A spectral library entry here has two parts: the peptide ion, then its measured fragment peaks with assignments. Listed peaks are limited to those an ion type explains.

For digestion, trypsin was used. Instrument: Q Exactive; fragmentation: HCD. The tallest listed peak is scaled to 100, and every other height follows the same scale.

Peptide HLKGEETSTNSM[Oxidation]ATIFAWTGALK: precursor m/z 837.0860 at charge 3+
223.155 = 30 "a2"
251.150 = 55 "b2"
260.196 = 13 "y2"
388.255 = 29 "y4"
489.302 = 39 "y5"
583.775 = 13 "b11-H2O^2"
584.275 = 15 "b11-H2O^2 isotope"
592.781 = 12 "b11^2"
666.299 = 11 "b12^2"
675.380 = 42 "y6"
743.333 = 19 "b14-H2O^2"
746.418 = 45 "y7"
795.395 = 12 "b7"
882.427 = 14 "b8"
893.487 = 100 "y8"
1006.571 = 44 "y9"
1097.520 = 19 "b10"
1107.618 = 50 "y10"
How sure: 0.99

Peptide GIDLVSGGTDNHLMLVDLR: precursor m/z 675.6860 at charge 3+
143.118 = 38 "a2"
171.112 = 20 "b2"
175.119 = 15 "y1"
201.123 = 25 "int(ID-CO)"
217.136 = 16 "int(LM-CO)"
229.118 = 23 "int(ID)"
245.131 = 12 "int(LM)"
258.144 = 3 "a3"
271.175 = 4 "y2-NH3"
286.139 = 62 "b3"
288.202 = 100 "y2"
328.185 = 5 "int(DLV)"
371.228 = 12 "a4"
399.223 = 10 "b4"
403.229 = 9 "y3"
502.298 = 6 "y4"
615.381 = 8 "y5"
692.355 = 3 "y12^2"
720.865 = 9 "y13^2"
746.421 = 19 "y6"
755.381 = 3 "y14-H2O^2"
755.872 = 6 "y14-NH3^2"
764.381 = 23 "y14^2"
813.915 = 8 "y15^2"
859.505 = 18 "y7"
996.564 = 7 "y8"
1110.609 = 3 "y9"
1225.636 = 3 "y10"
1527.759 = 4 "y14"
How sure: 0.99

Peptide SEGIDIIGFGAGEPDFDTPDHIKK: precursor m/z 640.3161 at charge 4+
177.102 = 37 "int(GF-CO)"
185.092 = 11 "int(PD-CO)"
186.087 = 16 "int(GAG)"
187.071 = 31 "int(EG)"
189.087 = 31 "a2"
201.123 = 18 "int(ID-CO)"
205.097 = 24 "int(GF)"
213.086 = 36 "int(PD)"
217.081 = 32 "b2"
229.118 = 10 "int(ID)"
242.186 = 9 "int(IK)"
258.108 = 9 "int(AGE)"
262.118 = 25 "int(GFG)"
274.103 = 26 "b3"
275.207 = 24 "y2"
284.123 = 10 "int(GEP)"
286.139 = 27 "int(GID)"
315.129 = 14 "int(GAGE)"
350.145 = 9 "int(PDH)"
359.192 = 9 "a4"
360.155 = 11 "int(PDF)"
387.186 = 9 "b4"
399.223 = 12 "int(GIDI)"
415.181 = 9 "int(EGID)"
463.230 = 10 "int(PDHI)"
475.181 = 27 "int(PDFD)"
484.204 = 30 "b5-H2O"
502.213 = 37 "b5"
525.350 = 26 "y4"
550.789 = 11 "y9^2"
576.229 = 7 "int(PDFDT)"
587.303 = 16 "a6"
597.286 = 17 "b6-H2O"
608.303 = 8 "y10^2"
615.297 = 31 "b6"
647.824 = 20 "y11-H2O^2"
656.829 = 100 "y11^2"
737.429 = 43 "y6"
749.860 = 17 "y13^2"
785.397 = 17 "b8"
813.890 = 24 "y15^2"
838.476 = 35 "y7"
915.935 = 11 "y17^2"
953.502 = 18 "y8"
1100.572 = 20 "y9"
1215.597 = 13 "y10"
1294.643 = 8 "y11-H2O"
1312.651 = 69 "y11"
How sure: 0.99

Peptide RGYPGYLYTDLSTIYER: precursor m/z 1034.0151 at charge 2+
155.081 = 8 "int(PG)"
157.108 = 16 "y1-H2O"
158.092 = 7 "y1-NH3"
175.119 = 83 "y1"
197.103 = 17 "b2-NH3"
214.130 = 6 "b2"
265.118 = 8 "int(YT)"
287.135 = 10 "y2-NH3"
293.113 = 10 "int(YE)"
304.162 = 7 "y2"
318.145 = 13 "int(GYP)"
349.198 = 12 "a3"
360.167 = 7 "b3-NH3"
377.193 = 15 "b3"
450.198 = 23 "y3-NH3"
467.225 = 9 "y3"
650.322 = 7 "b11^2"
666.336 = 5 "a6"
681.358 = 5 "y5"
694.330 = 9 "b6"
768.391 = 6 "y6"
807.415 = 15 "b7"
881.472 = 93 "y7"
970.478 = 8 "b8"
996.496 = 7 "y8"
1025.007 = 19 "prec-H2O^2"
1025.503 = 100 "prec-NH3^2"
1071.525 = 6 "b9"
1097.545 = 10 "y9"
1169.529 = 15 "b10-NH3"
1186.552 = 94 "b10"
1260.612 = 14 "y10"
1299.640 = 7 "b11"
1373.688 = 8 "y11"
1469.699 = 7 "b13-H2O"
1470.702 = 8 "b13-NH3"
1487.718 = 10 "b13"
1572.804 = 9 "a14"
1573.807 = 10 "a14 isotope"
1600.807 = 9 "b14"
1601.802 = 11 "b14 isotope"
1690.831 = 16 "y14"
1864.909 = 8 "a16"
1892.909 = 19 "b16"
1893.907 = 25 "b16 isotope"
1910.915 = 14 "y16"
1911.925 = 21 "y16 isotope"
How sure: 0.99

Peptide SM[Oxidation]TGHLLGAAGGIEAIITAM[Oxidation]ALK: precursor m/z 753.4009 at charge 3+
171.113 = 16 "int(LG)"
201.087 = 22 "int(EA)"
215.139 = 19 "int(IT)"
228.134 = 15 "int(GGI)"
243.134 = 18 "int(IE)"
260.196 = 18 "y2"
300.155 = 13 "int(GIE)"
314.171 = 14 "int(IEA)"
331.233 = 15 "y3"
391.163 = 14 "int(TAM[Oxidation]A)"
414.271 = 11 "y4-CH4SO"
478.269 = 17 "y4"
485.308 = 16 "y5-CH4SO"
506.747 = 11 "b11^2"
526.254 = 18 "b12-H2O^2"
535.258 = 29 "b12^2"
549.306 = 29 "y5"
586.356 = 29 "y6-CH4SO"
591.800 = 13 "b13^2"
643.285 = 15 "b6"
650.354 = 63 "y6"
656.320 = 19 "b14^2"
699.439 = 46 "y7-CH4SO"
756.369 = 21 "b7"
763.437 = 77 "y7"
812.523 = 22 "y8-CH4SO"
876.521 = 35 "y8"
883.559 = 19 "y9-CH4SO"
884.428 = 28 "b9"
947.559 = 29 "y9"
955.464 = 24 "b10"
1005.510 = 15 "b12-CH4SO"
1012.603 = 21 "y10-CH4SO"
1069.508 = 100 "b12"
1076.602 = 26 "y10"
1182.595 = 13 "b13"
How sure: 0.99

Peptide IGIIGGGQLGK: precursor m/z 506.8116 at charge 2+
84.045 = 2 "immonium Q-NH3"
84.081 = 25 "immonium K-NH3"
86.097 = 100 "immonium L/I"
101.071 = 2 "immonium Q"
101.107 = 1 "immonium K"
129.102 = 22 "y1-H2O"
130.086 = 4 "y1-NH3"
143.118 = 3 "a2"
147.113 = 7 "y1"
171.112 = 7 "b2"
186.087 = 2 "int(GQ)"
186.123 = 1 "y2-H2O"
199.180 = 14 "int(II-CO)"
204.134 = 4 "y2"
227.175 = 5 "int(II)"
284.196 = 9 "b3"
285.155 = 2 "int(IGGG)"
300.129 = 2 "int(GGGQ)"
317.217 = 4 "y3"
502.299 = 1 "y5"
559.318 = 2 "y6"
616.340 = 14 "y7"
729.423 = 8 "y8"
899.530 = 3 "y10"
How sure: 0.99